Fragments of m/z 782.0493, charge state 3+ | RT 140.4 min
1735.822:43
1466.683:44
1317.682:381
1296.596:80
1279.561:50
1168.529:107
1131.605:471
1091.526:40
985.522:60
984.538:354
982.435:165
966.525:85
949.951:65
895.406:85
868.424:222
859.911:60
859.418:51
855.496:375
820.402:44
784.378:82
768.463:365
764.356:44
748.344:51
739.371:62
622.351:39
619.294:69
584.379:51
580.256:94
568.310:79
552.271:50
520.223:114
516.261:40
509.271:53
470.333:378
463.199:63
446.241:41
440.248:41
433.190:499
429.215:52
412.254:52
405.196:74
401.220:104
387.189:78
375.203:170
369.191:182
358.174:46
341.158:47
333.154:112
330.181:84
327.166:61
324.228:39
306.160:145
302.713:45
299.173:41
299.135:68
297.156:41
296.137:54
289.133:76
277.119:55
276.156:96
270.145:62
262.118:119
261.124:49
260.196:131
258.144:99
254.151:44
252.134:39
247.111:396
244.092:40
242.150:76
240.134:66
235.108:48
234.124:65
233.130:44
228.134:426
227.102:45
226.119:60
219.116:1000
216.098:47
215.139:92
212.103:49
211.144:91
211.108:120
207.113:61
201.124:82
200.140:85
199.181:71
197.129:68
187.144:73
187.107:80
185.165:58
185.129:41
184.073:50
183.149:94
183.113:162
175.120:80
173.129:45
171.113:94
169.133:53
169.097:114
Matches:
#1 LNFAYPATGLQK(cm)SFEVDEEK - 0.75
What each peak is:
a2 200.140
b2-17 211.108
b2 228.134
int(PAT-18) 252.134
y2-18 258.144
int(PAT) 270.145
y2 276.156
int(GLQ) 299.173
int(PATG) 327.166
int(NFA) 333.154
b3-17 358.174
b3 375.203
y3-18 387.189
y3 405.196
b4-17 429.215
int(PATGL) 440.248
b4 446.241
y4 520.223
int(PATGLQ) 568.310
y5 619.294
y6 748.344
y13^2 784.378
y15-18^2 859.418
y15-17^2 859.911
y15^2 868.424
y7 895.406
y16^2 949.951
y8 982.435
y9 1168.529
y10-17 1279.561
y10 1296.596
y15 1735.822

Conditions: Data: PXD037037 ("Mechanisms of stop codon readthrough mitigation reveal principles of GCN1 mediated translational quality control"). Organisms in this study: Caenorhabditis elegans and Homo sapiens. The digest was prepared with trypsin. The instrument was Q Exactive HF, and the fragmentation method was HCD.